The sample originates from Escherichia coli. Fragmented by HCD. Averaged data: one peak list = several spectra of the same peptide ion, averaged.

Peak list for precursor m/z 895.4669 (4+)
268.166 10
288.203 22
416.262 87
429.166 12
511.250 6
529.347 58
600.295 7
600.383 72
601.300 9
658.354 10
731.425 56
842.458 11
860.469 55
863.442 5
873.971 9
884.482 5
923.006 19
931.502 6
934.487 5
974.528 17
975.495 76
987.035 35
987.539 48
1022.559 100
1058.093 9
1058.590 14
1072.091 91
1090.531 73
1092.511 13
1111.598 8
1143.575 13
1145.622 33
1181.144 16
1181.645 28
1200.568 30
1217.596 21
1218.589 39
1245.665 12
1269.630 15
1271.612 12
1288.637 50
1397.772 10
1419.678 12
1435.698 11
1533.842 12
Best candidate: IKGLNVMQNLLTAHPDVQAVFAQN[+0.9840]DEMALGALR
Chance of being right: 99%
Close rivals: none close
Monoisotopic mass: 3577.8385 Da
Bonds covered: 14 of 32
Species: Escherichia coli
Order not fixed by the main ion series: I1-V17, G30-A31, L32-R33
Labelled peaks:
ion	m/z
b19 2+	1022.559
b20 2+	1072.091
y4	416.262
y9	975.495
y10	1090.531
y6	600.383
y5	529.347
y7	731.425
y8	860.469
b18 2+ 13C	987.539
y11	1218.589
b18 2+	987.035
b21 2+	1145.622
y11-H2O	1200.568
b22 2+ 13C	1181.645
y2	288.203
b17 2+	923.006
b22 2+	1181.144
y12-H2O	1271.612
y8-H2O	842.458
b18 3+	658.354
int(PDVQA)	511.250